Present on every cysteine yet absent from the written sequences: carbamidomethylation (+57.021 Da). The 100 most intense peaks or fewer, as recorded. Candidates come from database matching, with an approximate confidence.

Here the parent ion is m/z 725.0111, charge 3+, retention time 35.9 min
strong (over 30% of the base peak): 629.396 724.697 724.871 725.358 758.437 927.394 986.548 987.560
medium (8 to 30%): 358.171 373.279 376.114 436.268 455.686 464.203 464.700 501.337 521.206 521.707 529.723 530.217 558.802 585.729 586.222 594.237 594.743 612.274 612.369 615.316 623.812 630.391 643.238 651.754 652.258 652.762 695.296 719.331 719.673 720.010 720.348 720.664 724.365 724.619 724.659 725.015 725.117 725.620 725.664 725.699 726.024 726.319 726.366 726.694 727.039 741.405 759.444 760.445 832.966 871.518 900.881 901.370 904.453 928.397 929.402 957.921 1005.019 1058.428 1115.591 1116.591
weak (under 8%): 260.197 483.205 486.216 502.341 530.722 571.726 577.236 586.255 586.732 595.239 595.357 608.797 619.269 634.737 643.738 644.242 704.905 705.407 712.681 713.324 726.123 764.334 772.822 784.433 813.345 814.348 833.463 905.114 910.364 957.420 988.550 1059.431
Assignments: 260.197 -> y(2) +LK; 501.337 -> y(5) +ALG; 629.396 -> y(7) +AG; 758.437 -> y(8) +E; 871.518 -> y(9) +I; 436.268 -> y(9)++; 612.369 -> y(7)-NH3; 741.405 -> y(8)-NH3; 719.331 -> precursor-NH3+++; 725.015 -> precursor+++; 486.216 -> LDEQ internal; 502.341 -> y(5) iso1; 759.444 -> y(8) iso1; 760.445 -> y(8) iso2
ID: GNCSTEAPLDEQIEAGALGLK
Posterior probability: 90%
PTMs: only the fixed ones; Chemical formula: C90H149N25O35S; Backbone bonds with an ion: 5 of 20; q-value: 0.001; Residues whose order the peaks leave open: G1-Q12, A15-G16, A17-G19, L20-K21

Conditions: Species of origin: Flavobacterium sp. F52. Recorded for this sample: material: whole cells; medium: minimal A medium with glucose. The sample was digested using trypsin. Acquisition was done on Orbitrap Fusion.